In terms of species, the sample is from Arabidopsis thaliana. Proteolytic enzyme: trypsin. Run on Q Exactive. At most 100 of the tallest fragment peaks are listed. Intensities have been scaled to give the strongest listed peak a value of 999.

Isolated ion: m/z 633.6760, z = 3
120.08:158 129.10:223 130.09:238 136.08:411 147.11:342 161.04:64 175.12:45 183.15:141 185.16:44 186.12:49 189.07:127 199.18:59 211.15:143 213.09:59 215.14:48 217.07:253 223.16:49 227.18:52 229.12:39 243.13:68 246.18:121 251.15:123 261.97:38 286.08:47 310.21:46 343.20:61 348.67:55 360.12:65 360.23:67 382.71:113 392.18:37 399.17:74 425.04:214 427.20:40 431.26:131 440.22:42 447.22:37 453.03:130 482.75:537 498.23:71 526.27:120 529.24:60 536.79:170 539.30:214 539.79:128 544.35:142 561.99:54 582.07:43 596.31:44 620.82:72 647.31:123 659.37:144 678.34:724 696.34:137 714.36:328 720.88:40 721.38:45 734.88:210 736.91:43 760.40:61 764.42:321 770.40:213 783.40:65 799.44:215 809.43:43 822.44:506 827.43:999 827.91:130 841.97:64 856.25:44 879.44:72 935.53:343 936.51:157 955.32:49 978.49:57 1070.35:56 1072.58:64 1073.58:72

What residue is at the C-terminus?
Residue: lysine (K).

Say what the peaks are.
147.11  y1+
246.18  y2+
360.23  y3+
431.26  y4+
544.35  y5+
659.37  y6+
822.44  y7+
935.53  y8+
1072.58  y9+
536.79  y9++
736.91  y13++
841.97  y15++
217.07  b2+
427.20  b4+
526.27  b5+
714.36  b7+
827.43  b8+
482.75  b9++
539.30  b10++
620.82  b11++
678.34  b12++
734.88  b13++
770.40  b14++
129.10  y1-H2O+
130.09  y1-NH3+
343.20  y3-NH3+
696.34  b7-H2O+
809.43  b8-H2O+
189.07  a2+
799.44  a8+
183.15  int PL-CO
211.15  int PL
215.14  int TL
223.16  int LH-CO
229.12  int DI
251.15  int LH
310.21  int PLV
392.18  int LYD
529.24  int HLYD
136.08  Y immonium
1073.58  y9+ M+1

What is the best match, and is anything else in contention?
{"M(+15.99)S(-18.01)PLVSTLHLYDIANVK": "probable"}

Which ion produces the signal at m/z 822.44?
That's y7+ at m/z 822.44, in other words the last 7 residues (YDIANVK), charge 1+.

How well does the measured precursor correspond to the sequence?
The expected m/z is 633.6730, making the error +4.7 ppm.